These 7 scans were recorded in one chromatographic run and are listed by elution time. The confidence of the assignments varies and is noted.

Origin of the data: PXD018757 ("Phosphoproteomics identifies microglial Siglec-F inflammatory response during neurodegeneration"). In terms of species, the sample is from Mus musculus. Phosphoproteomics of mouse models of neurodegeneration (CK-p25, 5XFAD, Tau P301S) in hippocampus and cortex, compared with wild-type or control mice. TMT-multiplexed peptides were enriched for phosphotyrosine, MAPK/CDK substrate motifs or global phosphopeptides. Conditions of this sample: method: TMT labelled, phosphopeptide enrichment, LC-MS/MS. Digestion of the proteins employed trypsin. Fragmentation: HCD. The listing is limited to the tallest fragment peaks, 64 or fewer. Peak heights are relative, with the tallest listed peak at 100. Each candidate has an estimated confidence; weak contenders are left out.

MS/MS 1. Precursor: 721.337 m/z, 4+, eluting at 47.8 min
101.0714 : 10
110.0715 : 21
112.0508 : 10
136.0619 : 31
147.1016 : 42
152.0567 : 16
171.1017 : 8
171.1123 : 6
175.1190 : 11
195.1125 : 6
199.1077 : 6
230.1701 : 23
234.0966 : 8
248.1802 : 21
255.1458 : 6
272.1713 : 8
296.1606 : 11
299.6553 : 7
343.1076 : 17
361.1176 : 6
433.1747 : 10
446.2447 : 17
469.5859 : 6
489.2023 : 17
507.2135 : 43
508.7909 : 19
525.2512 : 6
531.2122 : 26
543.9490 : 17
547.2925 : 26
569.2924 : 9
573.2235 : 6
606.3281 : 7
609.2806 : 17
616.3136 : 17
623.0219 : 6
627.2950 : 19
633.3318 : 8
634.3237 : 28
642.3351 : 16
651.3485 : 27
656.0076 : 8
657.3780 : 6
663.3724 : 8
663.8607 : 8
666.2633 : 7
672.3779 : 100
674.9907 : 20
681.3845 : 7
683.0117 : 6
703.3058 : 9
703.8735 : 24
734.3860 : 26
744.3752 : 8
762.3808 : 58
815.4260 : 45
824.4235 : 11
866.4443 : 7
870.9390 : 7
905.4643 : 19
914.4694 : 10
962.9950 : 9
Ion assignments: 175.1190 -> y1+, 272.1713 -> y2+, 508.7909 -> y9++, 446.2447 -> b2+, 547.2925 -> b3+, 634.3237 -> b4+, 762.3808 -> b5+, 255.1458 -> y2-NH3+, 703.8735 -> y13-H3PO4++, 824.4235 -> y16-H3PO4++, 616.3136 -> b4-H2O+, 744.3752 -> b5-H2O+, 606.3281 -> a4+, 734.3860 -> a5+, 101.0714 -> imm(Q), 110.0715 -> imm(H), 230.1701 -> whole tag
Putative IDs:
* (+229.16)-SETSQPPT(+79.97)PGSPSHS(+79.97)PLHSGPRPR (toss-up)
* (+229.16)-SETSQPPTPGS(+79.97)PSHS(+79.97)PLHSGPRPR (long shot)
* (+229.16)-SETSQPPT(+79.97)PGSPS(+79.97)HSPLHSGPRPR (long shot)
* (+229.16)-SETSQPPTPGS(+79.97)PS(+79.97)HSPLHSGPRPR (long shot)
The fragments leave the site open.
From protein: Tau-tubulin kinase 1 (Ttbk1, Q6PCN3)
Species: Mus musculus

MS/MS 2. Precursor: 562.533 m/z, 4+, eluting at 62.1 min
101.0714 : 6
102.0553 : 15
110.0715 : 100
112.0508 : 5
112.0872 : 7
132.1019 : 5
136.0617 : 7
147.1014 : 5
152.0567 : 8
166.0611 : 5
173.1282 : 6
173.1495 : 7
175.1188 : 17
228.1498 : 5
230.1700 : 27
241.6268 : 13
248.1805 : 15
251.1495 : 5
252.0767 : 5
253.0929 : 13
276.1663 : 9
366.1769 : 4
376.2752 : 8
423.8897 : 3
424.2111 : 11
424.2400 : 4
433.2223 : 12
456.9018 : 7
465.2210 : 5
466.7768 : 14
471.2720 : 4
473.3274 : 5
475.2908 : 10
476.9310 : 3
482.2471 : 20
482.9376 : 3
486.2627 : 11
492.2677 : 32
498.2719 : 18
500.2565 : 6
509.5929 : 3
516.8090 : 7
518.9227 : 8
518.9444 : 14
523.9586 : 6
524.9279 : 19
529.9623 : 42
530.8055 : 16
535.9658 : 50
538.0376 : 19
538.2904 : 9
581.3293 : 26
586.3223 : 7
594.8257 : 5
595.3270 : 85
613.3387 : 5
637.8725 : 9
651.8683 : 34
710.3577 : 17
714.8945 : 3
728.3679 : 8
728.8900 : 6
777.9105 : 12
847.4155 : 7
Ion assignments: 175.1188 -> y1+, 276.1663 -> y2+, 466.7768 -> b4++, 530.8055 -> b5++, 595.3270 -> b6++, 651.8683 -> b7++, 777.9105 -> b9++, 518.9444 -> b9+++, 482.2471 -> y4-H3PO4+, 241.6268 -> y4-H3PO4++, 710.3577 -> y6-H3PO4+, 847.4155 -> y7-H3PO4+, 424.2111 -> y7-H3PO4++, 586.3223 -> b6-H2O++, 538.0376 -> precursor-H3PO4++++, 251.1495 -> internal-LH, 253.0929 -> internal-HD, 366.1769 -> internal-LHD, 101.0714 -> imm(Q), 102.0553 -> imm(E), 110.0715 -> imm(H), 112.0872 -> imm(R-NH3), 230.1700 -> whole tag, 538.2904 -> precursor-H3PO4++++ M+1
Putative IDs:
* (+229.16)-SK(+229.16)EEQELHDIHS(+79.97)TR (very likely)
Modifications: a TMT 6/10/11-plex tag on the N-terminus, a TMT 6/10/11-plex tag on K2 and phosphorylation on S12
Chemical formula: C86[13C]8H154N25[15N]2O34P
Calculated mass: 2246.1098 Da
From protein: Neuronal membrane glycoprotein M6-a (Gpm6a, P35802)
Species: Mus musculus

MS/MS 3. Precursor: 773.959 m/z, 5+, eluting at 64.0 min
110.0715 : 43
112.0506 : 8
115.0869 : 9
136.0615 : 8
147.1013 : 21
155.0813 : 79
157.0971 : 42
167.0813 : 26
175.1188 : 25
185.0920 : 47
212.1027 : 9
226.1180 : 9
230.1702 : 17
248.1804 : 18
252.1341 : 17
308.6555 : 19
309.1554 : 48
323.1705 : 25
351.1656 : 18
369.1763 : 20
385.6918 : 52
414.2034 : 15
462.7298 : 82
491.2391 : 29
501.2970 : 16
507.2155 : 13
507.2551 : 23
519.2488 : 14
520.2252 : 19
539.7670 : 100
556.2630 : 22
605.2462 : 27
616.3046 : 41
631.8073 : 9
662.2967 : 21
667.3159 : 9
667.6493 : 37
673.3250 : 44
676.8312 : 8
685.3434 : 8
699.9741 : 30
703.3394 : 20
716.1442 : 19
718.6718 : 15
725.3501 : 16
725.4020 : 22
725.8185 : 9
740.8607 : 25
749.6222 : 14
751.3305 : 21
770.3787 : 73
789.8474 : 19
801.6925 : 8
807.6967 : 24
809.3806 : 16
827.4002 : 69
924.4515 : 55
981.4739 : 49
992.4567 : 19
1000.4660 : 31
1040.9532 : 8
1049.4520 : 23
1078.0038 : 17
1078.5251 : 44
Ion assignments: 175.1188 -> y1+, 519.2488 -> y5+, 616.3046 -> y6+, 308.6555 -> y6++, 673.3250 -> y7+, 770.3787 -> y8+, 385.6918 -> y8++, 827.4002 -> y9+, 414.2034 -> y9++, 924.4515 -> y10+, 462.7298 -> y10++, 981.4739 -> y11+, 491.2391 -> y11++, 1078.5251 -> y12+, 539.7670 -> y12++, 631.8073 -> y14++, 501.2970 -> b2+, 605.2462 -> b8++, 725.8185 -> b10++, 789.8474 -> b11++, 1049.4520 -> b17++, 699.9741 -> b17+++, 751.3305 -> b19+++, 809.3806 -> y9-H2O+, 685.3434 -> b4-H2O+, 556.2630 -> b8-H3PO4++, 676.8312 -> b10-H3PO4++, 740.8607 -> b11-H3PO4++, 1000.4660 -> b17-H3PO4++, 1040.9532 -> b17-NH3++, 155.0813 -> internal-PG, 157.0971 -> internal-PS-CO, 167.0813 -> internal-PS-H2O, 185.0920 -> internal-PS, 212.1027 -> internal-NP, 226.1180 -> internal-QP, 252.1341 -> internal-PGP, 309.1554 -> internal-PGPG, 323.1705 -> internal-PGPA, 369.1763 -> internal-PSPS, 507.2551 -> internal-PGPAPS, 520.2252 -> internal-PGGHGN, 110.0715 -> imm(H), 230.1702 -> whole tag
Putative IDs:
* (+229.16)-RDSDMAS(+79.97)HIQQPGGHGNPGPAPSPSPGPGPGPGASER (toss-up)
* (+229.16)-RDS(+79.97)DMASHIQQPGGHGNPGPAPSPSPGPGPGPGASER (long shot)
The fragments leave the site open.
From protein: Asc-type amino acid transporter 1 (Slc7a10, P63115)
Species: Mus musculus

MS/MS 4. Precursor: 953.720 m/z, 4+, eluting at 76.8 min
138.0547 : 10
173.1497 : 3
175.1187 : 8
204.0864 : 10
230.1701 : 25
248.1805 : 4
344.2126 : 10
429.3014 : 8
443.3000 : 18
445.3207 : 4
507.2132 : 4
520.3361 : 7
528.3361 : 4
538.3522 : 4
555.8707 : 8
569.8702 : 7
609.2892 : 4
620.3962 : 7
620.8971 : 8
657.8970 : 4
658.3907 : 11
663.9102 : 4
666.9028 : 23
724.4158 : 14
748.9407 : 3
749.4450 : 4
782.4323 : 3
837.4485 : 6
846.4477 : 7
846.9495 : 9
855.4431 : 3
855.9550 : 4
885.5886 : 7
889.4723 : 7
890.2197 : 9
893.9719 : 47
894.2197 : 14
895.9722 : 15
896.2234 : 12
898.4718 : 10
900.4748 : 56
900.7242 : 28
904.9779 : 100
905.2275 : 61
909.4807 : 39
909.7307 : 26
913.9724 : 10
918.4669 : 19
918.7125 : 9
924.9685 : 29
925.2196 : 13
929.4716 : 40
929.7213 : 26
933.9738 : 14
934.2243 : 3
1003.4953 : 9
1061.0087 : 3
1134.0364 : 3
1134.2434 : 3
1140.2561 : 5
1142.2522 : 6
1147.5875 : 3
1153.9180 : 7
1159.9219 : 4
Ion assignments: 175.1187 -> y1+, 445.3207 -> y3++, 538.3522 -> y5++, 666.9028 -> y7++, 724.4158 -> y8++, 846.4477 -> y10++, 344.2126 -> b1+, 528.3361 -> b3+, 885.5886 -> b4+, 443.3000 -> b4++, 520.3361 -> b6++, 569.8702 -> b7++, 620.3962 -> b8++, 663.9102 -> b9++, 855.4431 -> b12++, 657.8970 -> y7-H2O++, 658.3907 -> y7-NH3++, 837.4485 -> y10-H2O++, 748.9407 -> b11-H3PO4++, 1134.0364 -> b17-H3PO4++, 429.3014 -> a2+, 230.1701 -> whole tag, 620.8971 -> b8++ M+1, 749.4450 -> b11-H3PO4++ M+1, 846.9495 -> y10++ M+1
Putative IDs:
* (+229.16)-NLAK(+229.16)PGVTSTS(+79.97)DS(+79.97)EDEDDQEGEK(+229.16)K(+229.16)R (toss-up)
* (+229.16)-NLAK(+229.16)PGVTST(+79.97)SDS(+79.97)EDEDDQEGEK(+229.16)K(+229.16)R (long shot)
* (+229.16)-NLAK(+229.16)PGVTST(+79.97)S(+79.97)DSEDEDDQEGEK(+229.16)K(+229.16)R (long shot)
* (+229.16)-NLAK(+229.16)PGVTS(+79.97)TSDS(+79.97)EDEDDQEGEK(+229.16)K(+229.16)R (long shot)
The fragments leave the site open.
From protein: PC4 and SFRS1-interacting protein (Psip1, Q99JF8)
Species: Mus musculus

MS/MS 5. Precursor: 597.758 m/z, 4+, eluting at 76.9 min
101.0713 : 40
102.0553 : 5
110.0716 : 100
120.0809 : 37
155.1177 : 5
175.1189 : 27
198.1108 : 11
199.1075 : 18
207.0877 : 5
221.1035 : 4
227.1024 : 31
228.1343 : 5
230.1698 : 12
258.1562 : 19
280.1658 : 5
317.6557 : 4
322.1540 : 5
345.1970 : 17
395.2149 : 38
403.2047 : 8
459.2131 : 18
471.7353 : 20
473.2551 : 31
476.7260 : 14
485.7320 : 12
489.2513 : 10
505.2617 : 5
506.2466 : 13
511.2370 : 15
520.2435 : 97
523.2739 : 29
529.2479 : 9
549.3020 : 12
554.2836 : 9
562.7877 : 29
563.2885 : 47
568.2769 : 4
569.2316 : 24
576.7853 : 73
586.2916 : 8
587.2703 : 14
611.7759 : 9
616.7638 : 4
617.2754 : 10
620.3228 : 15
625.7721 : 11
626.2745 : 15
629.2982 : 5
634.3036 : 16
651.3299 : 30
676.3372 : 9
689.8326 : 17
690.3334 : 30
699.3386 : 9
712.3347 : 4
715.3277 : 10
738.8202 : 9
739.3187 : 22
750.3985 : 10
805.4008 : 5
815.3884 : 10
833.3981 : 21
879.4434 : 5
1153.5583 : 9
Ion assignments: 175.1189 -> y1+, 322.1540 -> y2+, 459.2131 -> y3+, 587.2703 -> y4+, 715.3277 -> y5+, 345.1970 -> b1+, 473.2551 -> b2+, 620.3228 -> b3+, 258.1562 -> y2-CH4SO+, 395.2149 -> y3-CH4SO+, 523.2739 -> y4-CH4SO+, 651.3299 -> y5-CH4SO+, 750.3985 -> y6-CH4SO+, 879.4434 -> y7-CH4SO+, 833.3981 -> b6-H3PO4+, 485.7320 -> b7-H3PO4++, 569.2316 -> b8-H3PO4++, 625.7721 -> b9-H3PO4++, 738.8202 -> b11-H3PO4++, 101.0713 -> imm(Q), 102.0553 -> imm(E), 110.0716 -> imm(H), 120.0809 -> imm(F), 230.1698 -> whole tag, 626.2745 -> b9-H3PO4++ M+1
Putative IDs:
* (+229.16)-DQFGSS(+79.97)HS(+79.97)LPEVQQHM(+15.99)R (toss-up)
* (+229.16)-DQFGS(+79.97)SHS(+79.97)LPEVQQHM(+15.99)R (toss-up)
The fragments leave the site open.
From protein: Protein piccolo (Pclo, Q9QYX7)
Species: Mus musculus

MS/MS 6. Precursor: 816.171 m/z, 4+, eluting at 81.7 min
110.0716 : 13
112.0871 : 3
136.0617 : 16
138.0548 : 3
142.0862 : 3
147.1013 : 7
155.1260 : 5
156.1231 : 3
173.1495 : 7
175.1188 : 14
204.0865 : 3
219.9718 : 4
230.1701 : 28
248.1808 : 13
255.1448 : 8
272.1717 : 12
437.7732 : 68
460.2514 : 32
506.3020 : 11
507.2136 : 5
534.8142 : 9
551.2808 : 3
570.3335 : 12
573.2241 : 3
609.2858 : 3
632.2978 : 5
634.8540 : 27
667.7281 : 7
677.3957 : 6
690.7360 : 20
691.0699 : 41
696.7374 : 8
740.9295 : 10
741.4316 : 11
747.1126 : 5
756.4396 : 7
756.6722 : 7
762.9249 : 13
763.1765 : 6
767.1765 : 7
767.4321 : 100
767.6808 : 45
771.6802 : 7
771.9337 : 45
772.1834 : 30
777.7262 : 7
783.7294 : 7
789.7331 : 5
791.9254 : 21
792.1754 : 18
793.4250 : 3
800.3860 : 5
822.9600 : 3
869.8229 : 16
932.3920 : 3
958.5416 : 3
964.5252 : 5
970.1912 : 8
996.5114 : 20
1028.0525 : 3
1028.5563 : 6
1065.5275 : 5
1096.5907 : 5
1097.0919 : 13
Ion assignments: 175.1188 -> y1+, 272.1717 -> y2+, 460.2514 -> y4+, 632.2978 -> y6+, 437.7732 -> b4++, 506.3020 -> b5++, 534.8142 -> b6++, 570.3335 -> b7++, 634.8540 -> b8++, 740.9295 -> b10++, 667.7281 -> b12+++, 255.1448 -> y2-NH3+, 800.3860 -> y8-H3PO4+, 996.5114 -> y10-H3PO4+, 110.0716 -> imm(H), 112.0871 -> imm(R-NH3), 230.1701 -> whole tag, 741.4316 -> b10++ M+1
Putative IDs:
* (+229.16)-AK(+229.16)TDHGAEIVYK(+229.16)S(+79.97)PVVS(+79.97)GDTSPR (very likely)
* (+229.16)-AK(+229.16)TDHGAEIVY(+79.97)K(+229.16)SPVVS(+79.97)GDTSPR (long shot)
The fragments leave the site open.
Modifications: a TMT 6/10/11-plex tag on the N-terminus, a TMT 6/10/11-plex tag on K2, a TMT 6/10/11-plex tag on K12, phosphorylation on S13 and phosphorylation on S17
Chemical formula: C128[13C]12H230N33[15N]3O48P2
Calculated mass: 3260.6452 Da
From protein: Microtubule-associated protein tau (Mapt, P10637)
Species: Mus musculus

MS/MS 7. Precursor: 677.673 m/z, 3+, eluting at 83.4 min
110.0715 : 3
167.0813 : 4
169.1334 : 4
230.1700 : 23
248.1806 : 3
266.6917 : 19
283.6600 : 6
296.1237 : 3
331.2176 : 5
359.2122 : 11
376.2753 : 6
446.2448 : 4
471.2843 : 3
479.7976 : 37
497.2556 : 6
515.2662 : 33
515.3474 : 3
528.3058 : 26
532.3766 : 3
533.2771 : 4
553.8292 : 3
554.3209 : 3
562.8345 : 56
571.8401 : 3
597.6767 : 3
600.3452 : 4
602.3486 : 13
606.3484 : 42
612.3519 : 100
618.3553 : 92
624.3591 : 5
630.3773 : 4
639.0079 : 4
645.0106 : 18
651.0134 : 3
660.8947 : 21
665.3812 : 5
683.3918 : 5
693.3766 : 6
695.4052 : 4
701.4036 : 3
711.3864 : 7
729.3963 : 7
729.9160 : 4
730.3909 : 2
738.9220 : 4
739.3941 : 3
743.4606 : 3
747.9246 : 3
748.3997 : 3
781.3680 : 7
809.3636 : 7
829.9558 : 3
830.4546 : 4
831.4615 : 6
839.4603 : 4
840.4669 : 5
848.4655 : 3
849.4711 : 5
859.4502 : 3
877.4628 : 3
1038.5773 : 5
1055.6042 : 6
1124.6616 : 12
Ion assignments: 376.2753 -> y1+, 532.3766 -> y2+, 266.6917 -> y2++, 479.7976 -> y6++, 359.2122 -> b1+, 446.2448 -> b2+, 809.3636 -> b5+, 515.3474 -> y2-NH3+, 630.3773 -> y3-NH3+, 743.4606 -> y4-NH3+, 471.2843 -> y6-NH3++, 1124.6616 -> y8-H3PO4+, 562.8345 -> y8-H3PO4++, 660.8947 -> y10-H3PO4++, 515.2662 -> b3-H3PO4+, 711.3864 -> b5-H3PO4+, 331.2176 -> a1+, 781.3680 -> a5+, 645.0106 -> precursor-H3PO4+++, 230.1700 -> whole tag
Putative IDs:
* (+229.16)-ESS(+79.97)PVPS(+79.97)PTLDRK(+229.16) (near certain)
Modifications: a TMT 6/10/11-plex tag on the N-terminus, phosphorylation on S3, phosphorylation on S7 and a TMT 6/10/11-plex tag on K13
Chemical formula: C76[13C]8H143N19[15N]2O32P2
Calculated mass: 2029.9892 Da
From protein: Spectrin beta chain, non-erythrocytic 1 (Sptbn1, Q62261)
Species: Mus musculus